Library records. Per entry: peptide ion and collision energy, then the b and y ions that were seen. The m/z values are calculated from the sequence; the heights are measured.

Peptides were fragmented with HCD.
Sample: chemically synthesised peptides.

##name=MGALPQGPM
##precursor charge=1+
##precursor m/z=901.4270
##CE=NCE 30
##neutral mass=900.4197
189.069 ... 3.0 b2
247.111 ... 15.0 y2
260.106 ... 19.0 b3
304.133 ... 22.0 y3
373.190 ... 5.0 b4
432.191 ... 6.0 y4
470.243 ... 7.0 b5
529.244 ... 100.0 y5
598.302 ... 9.0 b6
642.328 ... 6.0 y6
655.323 ... 6.0 b7
END

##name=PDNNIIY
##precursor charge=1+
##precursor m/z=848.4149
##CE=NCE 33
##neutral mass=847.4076
213.087 ... 12.0 b2
295.165 ... 1.0 y2
327.130 ... 30.0 b3
441.173 ... 100.0 b4
554.257 ... 62.0 b5
667.341 ... 8.0 b6
END

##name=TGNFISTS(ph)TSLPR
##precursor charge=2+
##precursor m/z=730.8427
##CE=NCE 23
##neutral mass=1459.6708
159.076 ... 2.0 b2
175.119 ... 4.0 y1
272.172 ... 51.0 y2
273.119 ... 19.0 b3
385.256 ... 9.0 y3
420.188 ... 37.0 b4
421.194 ... 4.0 y7(2+)
472.288 ... 6.0 y4
533.272 ... 35.0 b5
573.336 ... 7.0 y5
594.787 ... 3.0 y10(2+)
620.304 ... 6.0 b6
651.808 ... 7.0 y11(2+)
680.319 ... 2.0 y12(2+)
721.352 ... 8.0 b7
740.334 ... 11.0 y6
841.382 ... 14.0 y7
928.414 ... 100.0 y8
1041.498 ... 39.0 y9
1076.430 ... 2.0 b10
1188.566 ... 14.0 y10
1189.514 ... 11.0 b11
1302.609 ... 1.0 y11
END

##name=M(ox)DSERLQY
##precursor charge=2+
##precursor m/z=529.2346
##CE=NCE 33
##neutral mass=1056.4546
182.081 ... 92.0 y1
263.070 ... 38.0 b2
310.140 ... 7.0 y2
318.126 ... 6.0 b5(2+)
350.102 ... 5.0 b3
374.668 ... 7.0 b6(2+)
438.698 ... 8.0 b7(2+)
579.325 ... 21.0 y4
635.245 ... 22.0 b5
708.367 ... 37.0 y5
748.329 ... 69.0 b6
795.400 ... 100.0 y6
876.388 ... 26.0 b7
910.427 ... 53.0 y7
END

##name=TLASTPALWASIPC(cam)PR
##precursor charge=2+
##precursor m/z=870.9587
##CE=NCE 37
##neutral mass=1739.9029
175.119 ... 3.0 y1
215.139 ... 46.0 b2
272.172 ... 8.0 y2
286.176 ... 14.0 b3
373.208 ... 1.0 b4
432.202 ... 2.0 y3
529.255 ... 46.0 y4
642.346 ... 10.0 b7
729.371 ... 24.0 y6
800.408 ... 39.0 y7
986.488 ... 48.0 y8
1099.572 ... 20.0 y9
1170.609 ... 9.0 y10
1267.662 ... 100.0 y11
1368.709 ... 8.0 y12
1455.741 ... 9.0 y13
1526.778 ... 8.0 y14
END

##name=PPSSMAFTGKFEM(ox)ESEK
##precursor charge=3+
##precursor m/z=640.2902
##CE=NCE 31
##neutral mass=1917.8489
147.113 ... 32.0 y1
195.113 ... 7.0 b2
276.155 ... 7.0 y2
282.145 ... 5.0 b3
363.187 ... 23.0 y3
458.192 ... 4.0 y7(2+)
492.230 ... 4.0 y4
522.239 ... 6.0 y8(2+)
550.750 ... 7.0 y9(2+)
571.254 ... 25.0 b6
576.281 ... 7.0 b11(2+)
601.274 ... 6.0 y10(2+)
639.265 ... 6.0 y5
710.327 ... 17.0 y12(2+)
718.323 ... 32.0 b7
768.308 ... 23.0 y6
778.842 ... 5.0 b14(2+)
819.371 ... 34.0 b8
822.358 ... 5.0 b15(2+)
862.879 ... 42.0 y15(2+)
876.392 ... 7.0 b9
911.405 ... 100.0 y16(2+)
915.376 ... 52.0 y7
1004.487 ... 6.0 b10
1043.471 ... 5.0 y8
1100.493 ... 24.0 y9
1201.541 ... 12.0 y10
1348.609 ... 4.0 y11
END

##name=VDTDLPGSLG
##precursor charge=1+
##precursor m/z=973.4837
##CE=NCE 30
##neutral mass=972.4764
189.123 ... 2.0 y2
215.103 ... 5.0 b2
276.155 ... 3.0 y3
316.150 ... 2.0 b3
333.177 ... 3.0 y4
430.230 ... 100.0 y5
431.177 ... 13.0 b4
543.314 ... 5.0 y6
544.261 ... 7.0 b5
785.368 ... 4.0 b8
898.452 ... 2.0 b9
END

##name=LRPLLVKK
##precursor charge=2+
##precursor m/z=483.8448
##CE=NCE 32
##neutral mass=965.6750
147.113 ... 57.0 y1
270.192 ... 17.0 b2
275.208 ... 36.0 y2
374.276 ... 9.0 y3
480.329 ... 15.0 b4
593.413 ... 49.0 b5
692.482 ... 100.0 b6
697.497 ... 18.0 y6
820.577 ... 96.0 b7
END

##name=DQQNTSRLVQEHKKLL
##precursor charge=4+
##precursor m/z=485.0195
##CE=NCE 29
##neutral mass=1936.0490
132.102 ... 34.2 y1
244.093 ... 32.9 b2
245.186 ... 7.6 y2
319.721 ... 11.4 y5(2+)
372.151 ... 3.8 b3
373.281 ... 5.1 y3
450.945 ... 16.5 y11(3+)
497.806 ... 5.1 y8(2+)
501.376 ... 5.1 y4
522.642 ... 74.7 y13(3+)
565.328 ... 100.0 y14(3+)
726.438 ... 10.1 y12(2+)
783.460 ... 6.3 y13(2+)
END

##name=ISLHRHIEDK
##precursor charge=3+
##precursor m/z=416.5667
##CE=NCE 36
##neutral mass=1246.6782
147.113 ... 86.0 y1
201.123 ... 35.0 b2
262.140 ... 100.0 y2
372.717 ... 15.0 b6(2+)
391.182 ... 30.0 y3
467.746 ... 50.0 y7(2+)
504.266 ... 30.0 y4
524.288 ... 8.0 y8(2+)
567.804 ... 44.0 y9(2+)
641.325 ... 19.0 y5
744.426 ... 31.0 b6
797.426 ... 27.0 y6
934.485 ... 33.0 y7
END

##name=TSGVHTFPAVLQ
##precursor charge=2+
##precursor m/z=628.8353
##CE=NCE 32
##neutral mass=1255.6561
147.076 ... 100.0 y1
260.160 ... 65.0 y2
359.229 ... 1.0 y3
414.206 ... 4.0 b8(2+)
449.725 ... 5.0 b9(2+)
482.236 ... 15.0 b5
499.259 ... 2.0 b10(2+)
527.319 ... 4.0 y5
583.283 ... 23.0 b6
730.352 ... 51.0 b7
827.405 ... 4.0 b8
898.442 ... 61.0 b9
997.510 ... 76.0 b10
1110.594 ... 23.0 b11
END

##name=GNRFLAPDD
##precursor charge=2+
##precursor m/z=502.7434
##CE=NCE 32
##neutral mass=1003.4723
134.045 ... 7.0 y1
249.072 ... 9.0 y2
328.173 ... 13.0 b3
346.124 ... 73.0 y3
378.711 ... 2.0 b7(2+)
417.162 ... 9.0 y4
475.241 ... 11.0 b4
588.325 ... 34.0 b5
659.362 ... 100.0 b6
871.442 ... 8.0 b8
END

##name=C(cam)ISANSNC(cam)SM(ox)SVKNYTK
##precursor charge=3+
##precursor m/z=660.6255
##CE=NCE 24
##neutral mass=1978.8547
274.122 ... 20.0 b2
361.154 ... 4.0 b3
674.305 ... 3.0 y11(2+)
717.821 ... 8.0 y12(2+)
774.843 ... 13.0 y13(2+)
810.361 ... 12.0 y14(2+)
853.877 ... 100.0 y15(2+)
910.419 ... 3.0 y16(2+)
END

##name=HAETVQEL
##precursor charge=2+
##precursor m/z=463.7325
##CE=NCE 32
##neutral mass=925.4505
132.102 ... 61.0 y1
209.103 ... 24.0 b2
261.145 ... 4.0 y2
333.664 ... 2.0 b6(2+)
338.146 ... 7.0 b3
439.194 ... 100.0 b4
538.262 ... 95.0 b5
666.321 ... 39.0 b6
795.363 ... 18.0 b7
END